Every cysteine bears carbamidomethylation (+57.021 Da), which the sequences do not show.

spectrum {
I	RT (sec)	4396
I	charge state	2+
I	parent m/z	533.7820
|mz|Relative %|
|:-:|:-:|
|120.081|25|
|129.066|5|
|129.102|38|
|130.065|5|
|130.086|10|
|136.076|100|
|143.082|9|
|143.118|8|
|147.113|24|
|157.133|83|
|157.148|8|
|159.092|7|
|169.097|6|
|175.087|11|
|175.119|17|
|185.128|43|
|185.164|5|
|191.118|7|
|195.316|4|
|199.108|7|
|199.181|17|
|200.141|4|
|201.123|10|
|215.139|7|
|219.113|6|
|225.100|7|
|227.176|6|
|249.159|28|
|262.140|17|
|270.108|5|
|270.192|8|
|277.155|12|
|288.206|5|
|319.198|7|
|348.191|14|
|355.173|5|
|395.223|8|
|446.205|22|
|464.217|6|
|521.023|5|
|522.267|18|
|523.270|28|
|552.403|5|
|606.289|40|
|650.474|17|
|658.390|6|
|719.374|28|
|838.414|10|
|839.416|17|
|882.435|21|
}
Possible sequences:
1. ALYLAAW(ox)DK [90%]
Modified residues: oxidation on W7 | Molecular formula: C51H75N11O14 | Precursor mass error: -0.0 ppm | Intensity explained: 62% | Bonds covered: 6 of 8 | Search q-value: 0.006 | Protein's organism: Cupriavidus metallidurans
Peak assignments: 136.076: immonium Y, 157.133: a2, 185.128: b2, 606.289: y5, 129.102: y1-H2O, 249.159: internal-LY-CO, 719.374: y6, 147.113: y1, 446.205: y3-H2O, 882.435: y7, 262.140: y2, 348.191: b3, 277.155: internal-LY, 130.086: y1-NH3, 143.082: internal-AA, 159.092: immonium W, 464.217: y3

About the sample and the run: Species of origin: Cupriavidus metallidurans CH34. The sample: medium: Tris-buffered mineral salt medium with sodium gluconate. Enzyme used for proteolysis: trypsin. Spectra were acquired by HCD fragmentation; the instrument was Orbitrap Exploris 480.